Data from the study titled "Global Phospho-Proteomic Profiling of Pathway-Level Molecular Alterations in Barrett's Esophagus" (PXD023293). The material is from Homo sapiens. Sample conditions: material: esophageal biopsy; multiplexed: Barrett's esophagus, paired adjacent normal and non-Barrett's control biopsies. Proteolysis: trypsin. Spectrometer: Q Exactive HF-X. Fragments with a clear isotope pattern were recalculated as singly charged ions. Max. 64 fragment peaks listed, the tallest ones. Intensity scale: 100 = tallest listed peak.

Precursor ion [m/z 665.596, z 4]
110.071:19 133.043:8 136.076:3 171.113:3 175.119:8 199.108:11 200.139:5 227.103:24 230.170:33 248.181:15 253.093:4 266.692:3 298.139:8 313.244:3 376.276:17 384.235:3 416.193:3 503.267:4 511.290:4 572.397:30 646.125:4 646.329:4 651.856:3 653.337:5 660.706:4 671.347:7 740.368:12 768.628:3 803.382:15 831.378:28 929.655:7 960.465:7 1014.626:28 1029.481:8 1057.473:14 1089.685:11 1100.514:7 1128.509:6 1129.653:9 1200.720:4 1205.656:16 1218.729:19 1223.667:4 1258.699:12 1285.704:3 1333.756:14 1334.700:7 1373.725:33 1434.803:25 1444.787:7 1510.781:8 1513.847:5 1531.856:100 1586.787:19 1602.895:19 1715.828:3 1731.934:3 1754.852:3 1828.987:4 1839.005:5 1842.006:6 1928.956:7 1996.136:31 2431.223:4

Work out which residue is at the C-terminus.
K (lysine).

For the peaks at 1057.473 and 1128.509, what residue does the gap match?
The gap amounts to 71.036; the matching residue is alanine (A) at residue mass 71.037.

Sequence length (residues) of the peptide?
19 residues in total.

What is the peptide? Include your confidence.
{"NLREGTC[Carbamidomethyl]PEAPTDEC[Carbamidomethyl]K[TMT6plex]PVK[TMT6plex]": "99%"}

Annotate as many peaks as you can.
imm(C(cam)) (133.043), PT-CO internal (171.113), PT internal (199.108), a2 (200.139), PE internal (227.103), intact tag (230.170), PEA internal (298.139), y1 (376.276), b3 (384.235), b7++ (416.193), y9+++ (511.290), y3 (572.397), b6-H2O (653.337), b6 (671.347), a7 (803.382), b7 (831.378), y4 (929.655), PTDEC[Carbamidomethyl]K[TMT6plex] internal (960.465), a9 (1029.481), b9 (1057.473), y5 (1089.685), a10 (1100.514), b10 (1128.509), y6-H2O (1200.720), y6 (1218.729), y7 (1333.756), y8 (1434.803), y9-H2O (1513.847), y9 (1531.856), y10 (1602.895), y11 (1731.934), y12 (1828.987)

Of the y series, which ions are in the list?
y1, y3, y4, y5, y6, y7, y8, y9, y10, y11 and y12.

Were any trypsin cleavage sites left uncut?
1 missed: after R3.

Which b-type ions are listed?
b3, b6, b7, b9 and b10.